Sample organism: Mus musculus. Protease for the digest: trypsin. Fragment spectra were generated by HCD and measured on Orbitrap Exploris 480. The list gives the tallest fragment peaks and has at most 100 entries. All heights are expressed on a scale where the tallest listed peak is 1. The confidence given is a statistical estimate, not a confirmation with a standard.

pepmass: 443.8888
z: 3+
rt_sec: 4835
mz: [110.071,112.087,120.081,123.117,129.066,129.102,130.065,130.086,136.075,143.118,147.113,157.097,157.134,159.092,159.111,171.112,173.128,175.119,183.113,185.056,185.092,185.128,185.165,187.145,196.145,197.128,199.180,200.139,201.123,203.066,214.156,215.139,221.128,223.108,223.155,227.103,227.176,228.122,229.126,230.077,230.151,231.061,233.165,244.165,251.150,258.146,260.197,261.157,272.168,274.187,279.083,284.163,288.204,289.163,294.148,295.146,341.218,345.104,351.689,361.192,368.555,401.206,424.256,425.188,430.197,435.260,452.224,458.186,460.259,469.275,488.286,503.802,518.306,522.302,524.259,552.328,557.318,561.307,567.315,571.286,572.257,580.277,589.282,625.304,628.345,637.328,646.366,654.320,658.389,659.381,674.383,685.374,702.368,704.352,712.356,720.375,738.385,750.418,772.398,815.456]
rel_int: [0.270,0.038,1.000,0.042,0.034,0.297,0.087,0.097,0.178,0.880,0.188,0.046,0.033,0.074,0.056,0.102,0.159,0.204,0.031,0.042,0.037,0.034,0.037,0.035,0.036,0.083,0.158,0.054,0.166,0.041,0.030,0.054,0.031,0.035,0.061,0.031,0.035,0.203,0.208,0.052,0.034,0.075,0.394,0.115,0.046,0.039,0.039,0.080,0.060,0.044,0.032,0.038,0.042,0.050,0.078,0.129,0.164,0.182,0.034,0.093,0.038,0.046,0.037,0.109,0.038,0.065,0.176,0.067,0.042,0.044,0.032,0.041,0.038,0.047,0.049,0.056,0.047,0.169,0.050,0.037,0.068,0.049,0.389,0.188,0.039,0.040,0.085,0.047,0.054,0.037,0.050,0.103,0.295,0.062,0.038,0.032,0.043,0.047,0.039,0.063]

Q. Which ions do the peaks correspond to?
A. 175.119 (y1); 289.163 (y2); 452.224 (y3); 589.282 (y4); 295.146 (y4 2+); 702.368 (y5); 351.689 (y5 2+); 815.456 (y6); 580.277 (y9 2+); 171.112 (b2); 572.257 (y4-NH3); 143.118 (a2); 258.146 (a3); 341.218 (NLL internal); 345.104 (DDN internal); 458.186 (IDDN internal); 110.071 (immonium H); 112.087 (immonium R-NH3); 136.075 (immonium Y)

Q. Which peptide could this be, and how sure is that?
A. GIDDNLLHYNR (confident, 99%)

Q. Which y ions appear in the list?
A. y1, y2, y3, y4, y5, y6 and y9.

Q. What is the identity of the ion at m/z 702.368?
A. m/z 702.368 corresponds to y5, i.e. the last 5 residues (LHYNR), charge 1+.

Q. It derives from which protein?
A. Swi5-dependent recombination DNA repair protein 1 homolog (Sfr1, Q8BP27), residues 301 to 311.

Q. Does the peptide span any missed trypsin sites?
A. There are none.